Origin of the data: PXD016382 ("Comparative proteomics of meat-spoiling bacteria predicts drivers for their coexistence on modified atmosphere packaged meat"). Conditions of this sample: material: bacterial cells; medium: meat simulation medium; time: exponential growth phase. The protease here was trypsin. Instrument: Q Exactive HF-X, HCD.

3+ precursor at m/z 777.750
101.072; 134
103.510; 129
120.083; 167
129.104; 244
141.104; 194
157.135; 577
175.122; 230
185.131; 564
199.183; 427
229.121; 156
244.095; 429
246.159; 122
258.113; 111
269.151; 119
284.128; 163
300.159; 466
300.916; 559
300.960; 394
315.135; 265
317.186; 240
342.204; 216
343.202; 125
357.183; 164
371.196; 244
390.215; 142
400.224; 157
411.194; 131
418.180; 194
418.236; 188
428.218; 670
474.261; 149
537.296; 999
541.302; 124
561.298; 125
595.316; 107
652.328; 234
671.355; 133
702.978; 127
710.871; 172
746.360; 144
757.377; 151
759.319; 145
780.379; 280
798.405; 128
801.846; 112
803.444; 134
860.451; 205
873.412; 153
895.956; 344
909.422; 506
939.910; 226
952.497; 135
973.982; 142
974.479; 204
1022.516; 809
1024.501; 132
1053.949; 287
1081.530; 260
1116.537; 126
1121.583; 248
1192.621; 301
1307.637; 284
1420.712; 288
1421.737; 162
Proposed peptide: IADQIADAILDAVLEQDPH[Carbamidomethyl]AR, probability 75% / something unlisted, probability 25%
Measured neutral mass: 2330.228 Da
Peak labels: 101.072: imm Q | 157.135: a2 | 175.122: y1 | 185.131: b2 | 229.121: int. LD | 244.095: int. DQ | 246.159: y2 | 258.113: int. EQ | 269.151: y4(2+) | 300.159: b3 | 315.135: int. ADQ | 342.204: int. ILD | 357.183: int. DQI | 371.196: int. LEQ | 400.224: a4 | 411.194: b4-NH3 | 428.218: b4 | 537.296: y4 | 541.302: b5 | 561.298: y9(2+) | 595.316: b6-NH3 | 652.328: y5 | 710.871: y12(2+) | 780.379: y6 | 798.405: b8 | 860.451: y15(2+) | 895.956: y16(2+) | 909.422: y7 | 952.497: y17(2+) | 1022.516: y8 | 1121.583: y9 | 1192.621: y10 | 1307.637: y11 | 1420.712: y12